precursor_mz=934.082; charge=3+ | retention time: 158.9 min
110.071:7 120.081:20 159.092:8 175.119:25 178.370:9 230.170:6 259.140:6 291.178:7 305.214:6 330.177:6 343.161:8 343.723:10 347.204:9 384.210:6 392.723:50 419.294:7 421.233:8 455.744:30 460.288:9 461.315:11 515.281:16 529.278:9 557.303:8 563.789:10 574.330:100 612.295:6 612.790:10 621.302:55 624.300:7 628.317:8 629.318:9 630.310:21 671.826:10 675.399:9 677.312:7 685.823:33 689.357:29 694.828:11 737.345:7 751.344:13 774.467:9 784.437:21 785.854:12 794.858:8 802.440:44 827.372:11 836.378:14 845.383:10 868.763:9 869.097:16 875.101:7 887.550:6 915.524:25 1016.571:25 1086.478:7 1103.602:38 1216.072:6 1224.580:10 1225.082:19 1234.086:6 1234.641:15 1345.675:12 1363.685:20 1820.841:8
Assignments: 175.119 (y1 +R); 347.204 (y3 +AT); 460.288 (y4 +L); 574.330 (y5 +N); 689.357 (y6 +D); 802.440 (y7 +L); 915.524 (y8 +I); 1016.571 (y9 +T); 1103.602 (y10 +S); 1234.641 (y11 +M); 1363.685 (y12 +E); 461.315 (b1 +[TMTpro]-R); 784.437 (b4 +HAD); 392.723 (b4(2+)); 421.233 (b5(2+) +G); 259.140 (y2-NH3); 330.177 (y3-NH3); 557.303 (y5-NH3); 1345.675 (y12-H2O); 291.178 (b2-NH3(2+)); 384.210 (b4-NH3(2+)); 455.744 (b6-H3PO4(2+)); 529.278 (b7-H3PO4(2+)); 343.161 (int. LDN); 110.071 (imm H); 120.081 (imm F); 305.214 (whole tag)
Interpretation: [TMTpro]-RHADGS[Phospho]FS[Phospho]DEMSTILDNLATR (confidence 60%); else [TMTpro]-RHADGS[Phospho]FSDEMS[Phospho]TILDNLATR (confidence 35%)
Positional isomers that this scan does not fully resolve.
Observed mass: 2799.224 Da

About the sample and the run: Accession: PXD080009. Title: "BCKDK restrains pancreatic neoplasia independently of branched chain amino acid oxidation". The sample is from Mus musculus. Sample details: material: pancreas tissue; extract: phosphopeptide enrichment (Fe-NTA). Digested with trypsin. The spectra come from Orbitrap Fusion Lumos, and fragmentation was by HCD.